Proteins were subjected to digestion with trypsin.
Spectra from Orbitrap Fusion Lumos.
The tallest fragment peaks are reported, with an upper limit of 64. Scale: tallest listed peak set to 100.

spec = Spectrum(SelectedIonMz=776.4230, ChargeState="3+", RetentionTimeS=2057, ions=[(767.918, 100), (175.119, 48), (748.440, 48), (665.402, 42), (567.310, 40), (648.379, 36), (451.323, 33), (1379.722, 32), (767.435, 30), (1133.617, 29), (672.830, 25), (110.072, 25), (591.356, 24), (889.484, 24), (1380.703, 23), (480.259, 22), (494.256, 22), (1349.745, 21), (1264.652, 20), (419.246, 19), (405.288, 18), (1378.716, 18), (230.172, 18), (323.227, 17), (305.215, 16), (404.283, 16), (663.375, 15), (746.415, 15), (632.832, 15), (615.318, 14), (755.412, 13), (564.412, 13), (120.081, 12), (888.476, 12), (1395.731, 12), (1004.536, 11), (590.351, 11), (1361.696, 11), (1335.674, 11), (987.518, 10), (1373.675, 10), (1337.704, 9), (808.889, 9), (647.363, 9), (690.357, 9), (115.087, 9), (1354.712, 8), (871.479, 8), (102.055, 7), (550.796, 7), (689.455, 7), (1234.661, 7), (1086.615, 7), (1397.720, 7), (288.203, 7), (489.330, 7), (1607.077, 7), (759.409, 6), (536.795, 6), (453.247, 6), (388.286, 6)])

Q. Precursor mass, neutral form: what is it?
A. It comes to 2326.247 Da, via (m/z − 1.00728) × 3.

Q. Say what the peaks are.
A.
451.32: y1
672.83: b8 2+
110.07: imm H
494.26: b5 2+
305.22: whole tag
615.32: b7 2+
564.41: y2
120.08: imm F
590.35: b2
987.52: b5
808.89: b11 2+
102.06: imm E
550.80: b6 2+

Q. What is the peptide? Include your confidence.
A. (tmtpro)-REEMHLEDSANFIK(tmtpro) (confidence 0.90)

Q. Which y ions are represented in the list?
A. y1 and y2.

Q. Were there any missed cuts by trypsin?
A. Total missed: 1 (after R1).